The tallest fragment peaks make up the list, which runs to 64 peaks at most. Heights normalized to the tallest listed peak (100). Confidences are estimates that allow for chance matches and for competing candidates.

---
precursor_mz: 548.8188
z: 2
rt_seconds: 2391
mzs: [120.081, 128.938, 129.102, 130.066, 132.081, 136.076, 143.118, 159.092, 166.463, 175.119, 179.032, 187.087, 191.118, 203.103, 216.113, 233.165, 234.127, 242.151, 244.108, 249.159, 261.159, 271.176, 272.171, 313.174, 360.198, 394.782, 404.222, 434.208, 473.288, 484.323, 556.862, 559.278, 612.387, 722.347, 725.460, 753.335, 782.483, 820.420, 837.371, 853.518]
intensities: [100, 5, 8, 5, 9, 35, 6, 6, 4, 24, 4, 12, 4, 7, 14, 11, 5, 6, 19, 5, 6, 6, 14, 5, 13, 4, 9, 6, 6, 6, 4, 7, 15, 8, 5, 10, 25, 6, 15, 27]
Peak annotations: 175.119 -> y(1) +R | 272.171 -> y(2) +P | 484.323 -> y(4) +VI | 612.387 -> y(5) +Q | 725.460 -> y(6) +I | 782.483 -> y(7) +G | 853.518 -> y(8) +A | 244.108 -> b(2) +GW | 216.113 -> a(2) | 242.151 -> int. AGI | 159.092 -> imm. W
Candidates, best first:
- GWAGIQVIPR | 99%
Modifications: none; Molecular formula: C51H81N15O12; Mass error: +3.8 ppm; Intensity explained: 33%; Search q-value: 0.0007; Residues whose order the peaks leave open: G1-W2, V7-I8

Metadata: The sample was obtained from Olea europaea subsp. europaea. Sample conditions: strain: cultivar Galega vulgar, embryogenic line; material: conditioned culture medium (secretome). The digestion used trypsin. Mass spectrometer: Orbitrap Exploris 240.